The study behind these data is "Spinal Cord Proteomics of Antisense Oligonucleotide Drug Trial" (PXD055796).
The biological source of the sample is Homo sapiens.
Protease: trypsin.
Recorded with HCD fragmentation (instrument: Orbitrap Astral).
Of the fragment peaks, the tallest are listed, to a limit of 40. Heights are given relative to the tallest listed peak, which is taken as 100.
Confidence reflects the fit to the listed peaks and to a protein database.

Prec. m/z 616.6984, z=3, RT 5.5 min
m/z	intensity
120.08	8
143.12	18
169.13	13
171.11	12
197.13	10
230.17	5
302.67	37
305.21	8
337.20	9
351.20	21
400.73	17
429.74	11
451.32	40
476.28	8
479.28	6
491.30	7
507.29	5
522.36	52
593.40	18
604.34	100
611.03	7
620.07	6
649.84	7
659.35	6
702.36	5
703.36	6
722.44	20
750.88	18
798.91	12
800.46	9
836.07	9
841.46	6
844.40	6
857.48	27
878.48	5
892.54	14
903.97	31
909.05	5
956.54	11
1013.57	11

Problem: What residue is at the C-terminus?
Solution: K = lysine.

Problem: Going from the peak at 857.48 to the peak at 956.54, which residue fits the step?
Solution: The residue mass of valine (V) is 99.07, which matches the gap of 99.06.

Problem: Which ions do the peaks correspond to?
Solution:
451.32: y1
522.36: y2
593.40: y3
722.44: y4
892.54: y6
476.28: b2
604.34: b3
800.46: b5
857.48: b6
956.54: b7
1013.57: b8
611.03: parent-NH3^3
143.12: int GL-CO
169.13: int PV-CO
171.11: int GL
197.13: int PV
305.21: whole tag

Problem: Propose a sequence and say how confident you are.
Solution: [+304.2071]-GNQPVGVGLEAAK[+304.2071] (99%)

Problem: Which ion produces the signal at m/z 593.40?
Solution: Identity of m/z 593.40: y3 - the last 3 residues (AAK), charge 1+.